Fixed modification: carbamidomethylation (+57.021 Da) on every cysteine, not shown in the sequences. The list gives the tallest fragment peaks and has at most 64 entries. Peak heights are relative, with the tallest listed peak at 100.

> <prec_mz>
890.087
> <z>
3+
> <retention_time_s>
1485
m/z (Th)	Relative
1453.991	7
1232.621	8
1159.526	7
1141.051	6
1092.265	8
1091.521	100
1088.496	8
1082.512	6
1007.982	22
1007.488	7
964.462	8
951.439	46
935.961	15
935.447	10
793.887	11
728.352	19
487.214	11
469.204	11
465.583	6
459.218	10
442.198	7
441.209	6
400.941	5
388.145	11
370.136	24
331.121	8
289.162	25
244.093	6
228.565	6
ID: GSGADVPASGPADSGLGLAHPGHAGAGDGGR [90%]
Modifications: none; Elemental formula: C109H170N38O41; Monoisotopic mass: 2667.2386 Da; Bond coverage: 9 of 30; Protein match: Holdfast synthesis protein HfsA (hfsA, A0A0H3CCB5); Organism: Caulobacter vibrioides; Precursor neutral mass: 2667.239 Da
Peak annotations:
244.093 int. GAD
289.162 y3
331.121 int. SGAD
370.136 b5-H2O
388.145 b5
459.218 a6
469.204 b6-H2O
487.214 b6
793.887 y18++
935.447 y21++
951.439 y11
1007.488 y23++
1082.512 y25-H2O++
1088.496 y12
1091.521 y25++
1141.051 y26++
1159.526 y13

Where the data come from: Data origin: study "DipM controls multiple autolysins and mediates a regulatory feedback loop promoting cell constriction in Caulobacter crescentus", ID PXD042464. This sample is of Caulobacter vibrioides origin. Conditions of this sample: strain: NA1000 derivative; material: cells; extract: anti-FLAG co-immunoprecipitation after formaldehyde crosslinking. Proteins were cut into peptides with trypsin. Data were collected with HCD fragmentation on Q Exactive Plus.